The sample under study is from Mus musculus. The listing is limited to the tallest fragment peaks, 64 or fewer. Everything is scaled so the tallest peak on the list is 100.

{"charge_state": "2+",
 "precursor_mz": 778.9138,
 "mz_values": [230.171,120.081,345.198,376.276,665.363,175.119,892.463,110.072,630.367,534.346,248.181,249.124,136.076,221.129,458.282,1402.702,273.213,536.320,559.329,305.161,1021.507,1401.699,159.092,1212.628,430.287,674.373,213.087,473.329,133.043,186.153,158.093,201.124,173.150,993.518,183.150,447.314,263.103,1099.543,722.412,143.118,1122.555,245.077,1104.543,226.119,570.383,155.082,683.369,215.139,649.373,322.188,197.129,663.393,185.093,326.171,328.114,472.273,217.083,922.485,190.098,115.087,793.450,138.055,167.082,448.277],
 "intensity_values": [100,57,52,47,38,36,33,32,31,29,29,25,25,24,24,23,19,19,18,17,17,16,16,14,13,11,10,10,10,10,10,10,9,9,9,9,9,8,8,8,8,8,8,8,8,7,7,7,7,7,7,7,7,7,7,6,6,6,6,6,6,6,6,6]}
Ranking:
#1 (tmt)-N(deam)ITAFN(deam)ETLFR (confidence 99%)
Chemical formula: C68[13C]4H110N15[15N]O22 | Calculated monoisotopic mass: 1555.8085 Da | Error: +2.9 ppm | Bond coverage: 9 of 10 | From protein: Transferrin receptor protein 1 (Tfrc, Q62351) | Location: 725-735 | Taxon: Mus musculus | Observed mass: 1555.813 Da | Residues whose order the peaks leave open: F5-N6
Fragment ions: 120.081 (imm(F)) | 158.093 (y1-NH3) | 175.119 (y1) | 230.171 (whole tag) | 305.161 (y2-NH3) | 322.188 (y2) | 345.198 (b1) | 430.287 (a2) | 458.282 (b2) | 536.320 (y4) | 559.329 (b3) | 630.367 (b4) | 665.363 (y5) | 892.463 (b6) | 993.518 (a7) | 1021.507 (b7) | 1099.543 (y9) | 1104.543 (b8-H2O) | 1122.555 (b8) | 1212.628 (y10)